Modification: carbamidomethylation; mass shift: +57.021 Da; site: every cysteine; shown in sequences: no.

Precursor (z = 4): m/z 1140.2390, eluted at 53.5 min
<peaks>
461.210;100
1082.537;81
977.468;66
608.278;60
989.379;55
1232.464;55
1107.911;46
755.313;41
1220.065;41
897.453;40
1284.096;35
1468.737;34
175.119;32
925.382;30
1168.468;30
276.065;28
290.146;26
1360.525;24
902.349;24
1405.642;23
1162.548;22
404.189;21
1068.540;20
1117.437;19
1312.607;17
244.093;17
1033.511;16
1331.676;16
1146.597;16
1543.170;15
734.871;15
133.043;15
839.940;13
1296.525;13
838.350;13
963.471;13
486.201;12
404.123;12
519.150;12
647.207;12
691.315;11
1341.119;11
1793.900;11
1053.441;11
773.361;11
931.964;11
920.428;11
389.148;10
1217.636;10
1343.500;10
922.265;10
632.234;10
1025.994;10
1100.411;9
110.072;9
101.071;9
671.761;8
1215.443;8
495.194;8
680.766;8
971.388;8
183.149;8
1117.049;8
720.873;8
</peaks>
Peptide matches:
#1 AREGVMEFLLANHPLDCPICDQGGECDLQDQSM[+15.9949]M[+15.9949]FGNDR | 0.99
Molecular formula: C186H289N55O67S6; Calculated mass: 4556.9222 Da; Precursor error: +1.0 ppm; Intensity explained: 88%; Backbone bonds with an ion: 30 of 38; Protein: NADH-ubiquinone oxidoreductase 75 kDa subunit, mitochondrial (NDUFS1, P28331); Stretches of unproven order: A1-E7, P14-L15, C26-D27
Fragment assignments:
<peaks>
461.210;100 <y4>
1082.537;81 <b19²⁺>
977.468;66 <b17²⁺>
608.278;60 <y5>
989.379;55 <y8>
1232.464;55 <y10>
1107.911;46 <none>
755.313;41 <y6>
1220.065;41 <b21²⁺>
897.453;40 <b16²⁺>
1284.096;35 <b22²⁺>
1468.737;34 <b13>
175.119;32 <y1>
925.382;30 <y8-CH4SO>
1168.468;30 <y10-CH4SO>
276.065;28 <int(DC)>
290.146;26 <y2>
1360.525;24 <y11>
902.349;24 <y7>
1405.642;23 <b25²⁺>
1162.548;22 <b20²⁺>
404.189;21 <y3>
1068.540;20 <none>
1117.437;19 <y9>
1312.607;17 <b23²⁺>
244.093;17 <int(DQ)>
1033.511;16 <b9>
1331.676;16 <b12>
1146.597;16 <b10>
1543.170;15 <b27²⁺>
734.871;15 <b13²⁺>
133.043;15 <imm(C(cam))>
839.940;13 <b15²⁺>
1296.525;13 <y11-CH4SO>
838.350;13 <y7-CH4SO>
963.471;13 <none>
486.201;12 <int(PLDC)>
404.123;12 <int(CDQ)>
519.150;12 <none>
647.207;12 <none>
691.315;11 <y6-CH4SO>
1341.119;11 <b24²⁺>
1793.900;11 <b16>
1053.441;11 <y9-CH4SO>
773.361;11 <b7>
931.964;11 <none>
920.428;11 <b8>
389.148;10 <int(LDC)>
1217.636;10 <b11>
1343.500;10 <y11-NH3>
922.265;10 <none>
632.234;10 <none>
1025.994;10 <b18²⁺>
1100.411;9 <y9-NH3>
110.072;9 <imm(H)>
101.071;9 <imm(Q)>
671.761;8 <y11-H2O²⁺>
1215.443;8 <y10-NH3>
495.194;8 <y8²⁺>
680.766;8 <y11²⁺>
971.388;8 <none>
183.149;8 <none>
1117.049;8 <none>
720.873;8 <none>
</peaks>

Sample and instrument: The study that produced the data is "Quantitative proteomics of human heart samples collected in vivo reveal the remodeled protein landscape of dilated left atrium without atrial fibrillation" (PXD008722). The material is from Homo sapiens. Sample details: material: right atrium biopsy; clinical group: mitral valve regurgitation; fraction: 8. For digestion, trypsin was used. MS/MS on Q Exactive, fragmentation by HCD.